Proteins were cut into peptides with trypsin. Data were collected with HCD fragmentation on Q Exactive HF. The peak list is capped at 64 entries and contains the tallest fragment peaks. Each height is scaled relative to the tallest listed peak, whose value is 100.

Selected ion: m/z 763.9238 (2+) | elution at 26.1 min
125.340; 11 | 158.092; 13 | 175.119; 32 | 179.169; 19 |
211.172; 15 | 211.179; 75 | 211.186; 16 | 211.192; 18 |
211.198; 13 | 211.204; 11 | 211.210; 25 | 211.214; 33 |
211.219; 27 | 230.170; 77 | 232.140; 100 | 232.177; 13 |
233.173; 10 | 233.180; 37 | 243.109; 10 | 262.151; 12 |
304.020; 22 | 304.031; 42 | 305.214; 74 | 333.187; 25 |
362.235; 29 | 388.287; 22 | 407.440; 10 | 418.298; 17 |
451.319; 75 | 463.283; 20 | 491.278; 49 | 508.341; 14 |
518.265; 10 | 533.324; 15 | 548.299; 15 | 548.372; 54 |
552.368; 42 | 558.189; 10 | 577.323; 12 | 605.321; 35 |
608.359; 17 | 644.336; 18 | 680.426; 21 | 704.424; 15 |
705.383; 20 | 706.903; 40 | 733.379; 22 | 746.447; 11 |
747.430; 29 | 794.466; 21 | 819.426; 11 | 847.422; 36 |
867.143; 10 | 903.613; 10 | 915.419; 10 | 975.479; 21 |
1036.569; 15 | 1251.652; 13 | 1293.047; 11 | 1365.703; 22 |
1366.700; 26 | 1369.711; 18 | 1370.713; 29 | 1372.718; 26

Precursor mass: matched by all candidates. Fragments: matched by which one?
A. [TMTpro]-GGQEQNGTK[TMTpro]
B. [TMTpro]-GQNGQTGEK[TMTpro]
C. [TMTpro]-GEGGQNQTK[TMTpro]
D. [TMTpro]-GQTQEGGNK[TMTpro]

Candidate C, [TMTpro]-GEGGQNQTK[TMTpro]. Matched b and y ions: 4 for A, 2 for B, 12 for C and 2 for D.

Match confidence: firm, 99%
Peak labels: 243.109 -> int. GGQ, 305.214 -> intact tag, 362.235 -> b1, 451.319 -> y1, 463.283 -> a2, 491.278 -> b2, 548.299 -> b3, 552.368 -> y2, 577.323 -> a4, 605.321 -> b4, 680.426 -> y3, 705.383 -> a5, 733.379 -> b5, 794.466 -> y4, 819.426 -> a6, 847.422 -> b6, 975.479 -> b7, 1036.569 -> y7